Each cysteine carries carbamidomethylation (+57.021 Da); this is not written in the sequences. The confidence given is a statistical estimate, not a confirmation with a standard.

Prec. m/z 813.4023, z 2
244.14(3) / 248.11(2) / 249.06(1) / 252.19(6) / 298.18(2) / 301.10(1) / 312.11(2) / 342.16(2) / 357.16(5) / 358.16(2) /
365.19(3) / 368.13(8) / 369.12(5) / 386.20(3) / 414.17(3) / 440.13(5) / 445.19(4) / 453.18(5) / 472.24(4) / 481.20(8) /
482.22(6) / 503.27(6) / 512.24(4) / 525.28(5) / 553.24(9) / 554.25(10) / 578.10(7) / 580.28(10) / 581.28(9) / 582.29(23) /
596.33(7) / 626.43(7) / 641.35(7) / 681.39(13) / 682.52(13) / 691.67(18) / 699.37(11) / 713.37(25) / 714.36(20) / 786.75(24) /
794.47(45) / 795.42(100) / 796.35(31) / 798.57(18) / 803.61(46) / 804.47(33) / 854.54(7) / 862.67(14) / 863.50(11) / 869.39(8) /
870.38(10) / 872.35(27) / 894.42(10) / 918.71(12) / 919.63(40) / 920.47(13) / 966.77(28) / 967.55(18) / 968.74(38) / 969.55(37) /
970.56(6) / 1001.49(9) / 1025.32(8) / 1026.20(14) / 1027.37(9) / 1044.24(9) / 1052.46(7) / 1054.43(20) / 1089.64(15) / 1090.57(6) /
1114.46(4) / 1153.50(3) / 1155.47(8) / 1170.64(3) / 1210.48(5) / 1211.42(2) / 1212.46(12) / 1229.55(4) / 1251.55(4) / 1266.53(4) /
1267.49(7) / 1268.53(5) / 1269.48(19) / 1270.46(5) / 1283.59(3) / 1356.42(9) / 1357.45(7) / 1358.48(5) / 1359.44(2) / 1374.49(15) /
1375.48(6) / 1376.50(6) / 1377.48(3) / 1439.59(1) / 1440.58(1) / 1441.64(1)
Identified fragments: 252.19 (y2 +PK[Label:13C(6)15N(2)]), 365.19 (y3 +I), 525.28 (y4 +C), 582.29 (y5 +G), 681.39 (y6 +V), 795.42 (y7 +N), 894.42 (y8 +V), 1054.43 (y9 +C), 1155.47 (y10 +T), 1212.46 (y11 +G), 1269.48 (y12 +G), 244.14 (b2 +WG), 357.16 (b3 +L), 414.17 (b4 +G), 1044.24 (b10), 1374.49 (b13 +GCI), 1251.55 (y12-H2O), 453.18 (b5-H2O), 554.25 (b6-H2O), 1356.42 (b13-H2O), 386.20 (a4), 796.35 (y7 13C), 1270.46 (y12 13C), 1375.48 (b13 13C)
Proposed sequence: WGLGGTCVNVGCIPK[Label:13C(6)15N(2)] (0.99)
Modifications: a heavy SILAC label on K15
Calculated mass: 1624.7945 Da
Precursor error: -2.7 ppm
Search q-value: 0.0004
Neutral mass: 1624.790 Da

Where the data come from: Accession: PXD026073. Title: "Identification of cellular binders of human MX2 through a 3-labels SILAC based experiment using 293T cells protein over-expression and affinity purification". The sample comes from Homo sapiens. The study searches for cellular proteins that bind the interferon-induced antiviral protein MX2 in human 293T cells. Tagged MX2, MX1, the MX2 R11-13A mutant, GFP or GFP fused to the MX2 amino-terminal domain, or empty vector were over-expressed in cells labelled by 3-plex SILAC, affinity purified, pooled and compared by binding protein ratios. Sample conditions: strain: 293T; material: cell lysate; extract: streptavidin affinity purification. Digested with trypsin. For these measurements the instrument was LTQ Orbitrap Velos. Low-resolution MS/MS; allow 0.5 m/z on fragment masses.